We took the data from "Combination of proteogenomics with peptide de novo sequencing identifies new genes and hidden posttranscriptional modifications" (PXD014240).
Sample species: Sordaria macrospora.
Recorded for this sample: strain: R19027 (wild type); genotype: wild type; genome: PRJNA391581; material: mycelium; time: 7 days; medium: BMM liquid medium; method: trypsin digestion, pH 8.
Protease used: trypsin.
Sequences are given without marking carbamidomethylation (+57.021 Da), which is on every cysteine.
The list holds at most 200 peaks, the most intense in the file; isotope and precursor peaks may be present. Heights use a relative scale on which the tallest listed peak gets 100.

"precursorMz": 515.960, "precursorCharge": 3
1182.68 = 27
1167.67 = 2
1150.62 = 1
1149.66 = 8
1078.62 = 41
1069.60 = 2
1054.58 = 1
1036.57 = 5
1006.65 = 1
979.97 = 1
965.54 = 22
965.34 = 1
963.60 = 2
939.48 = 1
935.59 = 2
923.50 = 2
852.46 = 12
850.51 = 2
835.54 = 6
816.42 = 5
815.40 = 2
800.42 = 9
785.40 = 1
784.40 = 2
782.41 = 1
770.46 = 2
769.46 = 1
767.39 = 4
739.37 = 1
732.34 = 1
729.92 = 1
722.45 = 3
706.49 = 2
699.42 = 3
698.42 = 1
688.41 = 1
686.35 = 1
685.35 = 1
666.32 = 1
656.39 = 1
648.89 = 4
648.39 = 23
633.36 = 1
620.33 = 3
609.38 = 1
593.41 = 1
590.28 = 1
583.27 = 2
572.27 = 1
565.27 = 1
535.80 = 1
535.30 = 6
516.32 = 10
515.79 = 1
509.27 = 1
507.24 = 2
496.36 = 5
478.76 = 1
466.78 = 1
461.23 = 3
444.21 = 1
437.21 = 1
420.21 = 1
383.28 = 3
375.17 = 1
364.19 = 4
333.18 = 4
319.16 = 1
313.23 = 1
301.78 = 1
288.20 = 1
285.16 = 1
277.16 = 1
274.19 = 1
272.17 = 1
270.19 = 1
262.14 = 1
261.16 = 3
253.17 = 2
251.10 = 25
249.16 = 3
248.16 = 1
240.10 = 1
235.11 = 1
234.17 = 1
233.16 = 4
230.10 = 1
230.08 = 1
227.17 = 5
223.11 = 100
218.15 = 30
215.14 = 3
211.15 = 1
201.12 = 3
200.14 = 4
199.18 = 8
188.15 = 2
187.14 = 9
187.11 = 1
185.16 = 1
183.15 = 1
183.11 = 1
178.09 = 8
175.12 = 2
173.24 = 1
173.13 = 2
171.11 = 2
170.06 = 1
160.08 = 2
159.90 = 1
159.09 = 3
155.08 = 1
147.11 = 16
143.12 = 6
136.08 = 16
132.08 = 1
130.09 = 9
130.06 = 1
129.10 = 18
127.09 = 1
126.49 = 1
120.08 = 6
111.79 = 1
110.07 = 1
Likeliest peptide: SYILLRPIEQDAK
Confidence: high
Could also be: none found
Calculated monoisotopic mass: 1544.8562 Da; Backbone bonds with an ion: 11 of 12; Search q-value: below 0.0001; Taxon: Sordaria macrospora; Measured neutral mass: 1544.858 Da
Fragment assignments: y(1)-H2O 129.10 | y(1)-NH3 130.09 | immonium Y 136.08 | y(1) 147.11 | int PI-CO 183.15 | int IL-CO 199.18 | y(2)-H2O 200.14 | y(2)-NH3 201.12 | int PI 211.15 | y(2) 218.15 | a(2) 223.11 | int IL 227.17 | int YI-CO 249.16 | b(2) 251.10 | int LR 270.19 | int YI 277.16 | y(3) 333.18 | b(3) 364.19 | int LLR 383.28 | y(4)-NH3 444.21 | y(4) 461.23 | y(8) 2+ 478.76 | int ILLR 496.36 | y(9) 2+ 535.30 | y(9) 2+ isotope 535.80 | y(5)-H2O 572.27 | y(5) 590.28 | y(11) 2+ 648.39 | y(11) 2+ isotope 648.89 | y(6)-H2O 685.35 | y(12) 2+ 729.92 | y(7)-H2O 782.41 | y(7) 800.42 | y(8)-NH3 939.48 | y(9) 1069.60 | y(10) 1182.68